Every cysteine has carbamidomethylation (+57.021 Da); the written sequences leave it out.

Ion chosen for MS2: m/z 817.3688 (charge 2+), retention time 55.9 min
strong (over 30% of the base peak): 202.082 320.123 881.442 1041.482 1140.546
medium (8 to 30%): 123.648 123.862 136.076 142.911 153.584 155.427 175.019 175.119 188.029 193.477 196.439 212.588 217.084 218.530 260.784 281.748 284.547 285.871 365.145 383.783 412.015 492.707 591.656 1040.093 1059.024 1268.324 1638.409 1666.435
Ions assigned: y1 +R (175.12); y8 (881.44); y9 +C (1041.48); y10 +V (1140.55); b2 +SN (202.08); b3 +Y (365.15); imm. Y (136.08)
Top candidate: SNYEVCGTNGLTYR - good
Modifications: only the fixed ones; Chemical formula: C68H104N20O25S; Calculated mass: 1632.7202 Da; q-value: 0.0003; Protein's organism: Sparus aurata; Residues the ladder does not order: S1-N2, G7-Y13

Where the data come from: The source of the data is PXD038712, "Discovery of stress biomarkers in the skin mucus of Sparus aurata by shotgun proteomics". Organism: Sparus aurata. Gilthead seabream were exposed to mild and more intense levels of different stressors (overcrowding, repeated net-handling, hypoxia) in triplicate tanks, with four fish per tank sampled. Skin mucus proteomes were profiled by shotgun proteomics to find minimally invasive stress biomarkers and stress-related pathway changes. Conditions of this sample: material: skin mucus; treatment: hypoxia. The sample was digested using trypsin. Data acquired on Q Exactive.